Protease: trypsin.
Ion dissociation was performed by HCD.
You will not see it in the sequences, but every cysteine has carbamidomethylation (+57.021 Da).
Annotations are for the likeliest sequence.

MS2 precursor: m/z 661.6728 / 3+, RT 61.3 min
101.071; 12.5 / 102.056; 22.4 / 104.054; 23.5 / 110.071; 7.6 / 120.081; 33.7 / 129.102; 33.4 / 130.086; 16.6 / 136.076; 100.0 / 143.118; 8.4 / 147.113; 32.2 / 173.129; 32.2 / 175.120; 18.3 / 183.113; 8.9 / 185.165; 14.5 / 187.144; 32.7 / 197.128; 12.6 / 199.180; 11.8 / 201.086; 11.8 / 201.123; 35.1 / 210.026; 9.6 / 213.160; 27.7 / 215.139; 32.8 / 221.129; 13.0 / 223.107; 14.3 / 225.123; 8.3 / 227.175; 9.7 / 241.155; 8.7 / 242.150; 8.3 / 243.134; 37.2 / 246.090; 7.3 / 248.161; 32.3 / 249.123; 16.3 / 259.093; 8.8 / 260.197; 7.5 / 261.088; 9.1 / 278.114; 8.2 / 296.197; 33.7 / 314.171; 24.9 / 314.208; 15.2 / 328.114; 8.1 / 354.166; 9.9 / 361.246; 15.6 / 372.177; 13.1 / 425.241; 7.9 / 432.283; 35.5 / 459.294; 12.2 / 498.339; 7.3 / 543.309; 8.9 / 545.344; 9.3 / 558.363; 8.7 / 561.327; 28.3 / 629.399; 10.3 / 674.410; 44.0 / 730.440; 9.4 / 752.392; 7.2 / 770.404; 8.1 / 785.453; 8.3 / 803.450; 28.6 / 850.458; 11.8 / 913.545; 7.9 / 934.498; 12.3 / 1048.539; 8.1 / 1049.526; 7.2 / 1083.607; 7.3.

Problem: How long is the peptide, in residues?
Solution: Its length is 17 residues.

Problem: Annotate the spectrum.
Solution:
  147.113 y1+
  248.161 y2+
  361.246 y3+
  432.283 y4+
  561.327 y5+
  674.410 y6+
  803.450 y7+
  934.498 y8+
  1048.539 y9+
  201.123 b2+
  314.208 b3+
  1049.526 b9+
  129.102 y1-H2O+
  130.086 y1-NH3+
  543.309 y5-H2O+
  183.113 b2-H2O+
  296.197 b3-H2O+
  173.129 a2+
  187.144 internal LT-CO
  197.128 internal LT-H2O
  199.180 internal LL-CO
  201.086 internal EA
  215.139 internal LT
  225.123 internal LE-H2O
  227.175 internal LL
  243.134 internal LE
  246.090 internal NM
  259.093 internal EE
  278.114 internal YN
  314.171 internal LEA
  354.166 internal LEE-H2O
  372.177 internal LEE
  102.056 immonium E
  104.054 immonium M
  136.076 immonium Y

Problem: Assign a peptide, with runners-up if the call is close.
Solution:
* LSLLEESYNMELEALTK (0.99)

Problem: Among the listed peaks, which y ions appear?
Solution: y1, y2, y3, y4, y5, y6, y7, y8 and y9.

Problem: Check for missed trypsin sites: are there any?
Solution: No, none.

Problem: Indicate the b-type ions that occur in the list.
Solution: b2, b3 and b9.